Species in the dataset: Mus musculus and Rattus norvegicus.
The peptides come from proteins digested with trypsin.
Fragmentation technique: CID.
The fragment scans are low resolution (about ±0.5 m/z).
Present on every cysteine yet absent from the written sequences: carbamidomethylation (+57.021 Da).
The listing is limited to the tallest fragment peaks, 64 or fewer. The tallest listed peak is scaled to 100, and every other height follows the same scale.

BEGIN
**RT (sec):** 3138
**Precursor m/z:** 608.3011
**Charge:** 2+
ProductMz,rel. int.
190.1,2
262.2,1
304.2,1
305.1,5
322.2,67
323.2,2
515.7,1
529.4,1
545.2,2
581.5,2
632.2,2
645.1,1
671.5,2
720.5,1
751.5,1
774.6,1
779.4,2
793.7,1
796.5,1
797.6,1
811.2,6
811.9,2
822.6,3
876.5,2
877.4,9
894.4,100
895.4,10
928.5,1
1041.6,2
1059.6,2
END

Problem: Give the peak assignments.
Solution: [(322.2, "y2 +FR"), (1059.6, "y9"), (894.4, "b8"), (305.1, "y2-17"), (877.4, "b8-17"), (895.4, "b8 M+1")]

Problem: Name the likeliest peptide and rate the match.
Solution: RMGSISFDFR
Conf.: 99%

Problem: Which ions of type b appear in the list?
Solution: b8.

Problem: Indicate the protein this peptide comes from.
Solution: Neurexin-3 (Nrxn3, Q6P9K9, Mus musculus), residues 467 to 476; number of other genes with the same peptide: 3.